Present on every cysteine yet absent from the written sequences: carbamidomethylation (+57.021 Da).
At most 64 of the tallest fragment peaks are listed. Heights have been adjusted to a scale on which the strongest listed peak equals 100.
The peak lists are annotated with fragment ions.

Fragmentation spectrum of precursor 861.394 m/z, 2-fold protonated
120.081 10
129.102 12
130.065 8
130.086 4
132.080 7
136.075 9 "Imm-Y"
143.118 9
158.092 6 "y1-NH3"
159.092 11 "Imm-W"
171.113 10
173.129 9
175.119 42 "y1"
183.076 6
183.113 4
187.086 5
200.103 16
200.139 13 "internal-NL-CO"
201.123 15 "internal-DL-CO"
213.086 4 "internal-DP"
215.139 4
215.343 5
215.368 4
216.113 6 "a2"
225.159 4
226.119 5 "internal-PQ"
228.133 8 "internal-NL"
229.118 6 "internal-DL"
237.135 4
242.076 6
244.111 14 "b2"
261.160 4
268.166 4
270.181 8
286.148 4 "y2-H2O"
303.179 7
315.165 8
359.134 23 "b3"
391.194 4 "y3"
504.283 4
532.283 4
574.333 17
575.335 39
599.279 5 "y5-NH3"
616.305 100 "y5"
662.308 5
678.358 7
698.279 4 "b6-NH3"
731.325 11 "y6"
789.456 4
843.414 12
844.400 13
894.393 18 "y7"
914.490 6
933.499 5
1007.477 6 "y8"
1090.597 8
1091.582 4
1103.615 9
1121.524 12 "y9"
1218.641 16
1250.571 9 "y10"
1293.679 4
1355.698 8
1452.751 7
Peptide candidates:
  GWDLENLYDPQSER [secure, 99%]
Calculated monoisotopic mass: 1720.7693 Da | Matched intensity: 50% | Observed mass: 1720.773 Da | Order taken from the database: G1-W2, P10-Q11, S12-E13

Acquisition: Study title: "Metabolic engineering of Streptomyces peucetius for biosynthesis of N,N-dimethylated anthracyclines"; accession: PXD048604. This sample is of Streptomyces peucetius subsp. caesius origin. Protease used: trypsin. The fragmentation method was HCD, and the measurements were made on Q Exactive HF.